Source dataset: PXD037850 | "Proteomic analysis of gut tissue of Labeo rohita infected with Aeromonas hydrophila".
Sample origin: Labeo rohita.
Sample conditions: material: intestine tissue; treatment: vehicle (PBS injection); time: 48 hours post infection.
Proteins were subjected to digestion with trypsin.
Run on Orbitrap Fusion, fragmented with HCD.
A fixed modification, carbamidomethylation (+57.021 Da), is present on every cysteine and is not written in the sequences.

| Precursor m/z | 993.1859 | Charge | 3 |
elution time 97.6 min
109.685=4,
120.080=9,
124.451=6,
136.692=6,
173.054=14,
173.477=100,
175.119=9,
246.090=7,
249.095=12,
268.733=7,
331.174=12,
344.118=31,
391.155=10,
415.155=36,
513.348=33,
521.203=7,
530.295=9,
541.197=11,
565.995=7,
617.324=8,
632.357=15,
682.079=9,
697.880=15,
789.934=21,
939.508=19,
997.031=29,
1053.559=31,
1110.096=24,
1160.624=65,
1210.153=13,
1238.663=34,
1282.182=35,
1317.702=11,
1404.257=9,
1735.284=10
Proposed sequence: [Carbamyl]-EGNASGVTLLDALDAIMPPSRPTDKPLR
Est. probability: 0.90
Molecular formula: C127H213N37O43S | Theoretical neutral mass: 2976.5339 Da | Matched intensity: 66% | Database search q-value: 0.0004 | Observed mass: 2976.536 Da | Order not fixed by the main ion series: G2-N3, A12-D14, A15-I16, P18-D24, K25-L27
Identified fragments:
173.05 b1
175.12 y1
344.12 b3
415.16 b4
513.35 y4
541.20 b6-H2O
632.36 y11(2+)
697.88 y12(2+)
789.93 y14(2+)
939.51 y17(2+)
997.03 y18(2+)
1053.56 y19(2+)
1110.10 y20(2+)
1160.62 y21(2+)
1210.15 y22(2+)
1238.66 y23(2+)
1282.18 y24(2+)
1317.70 y25(2+)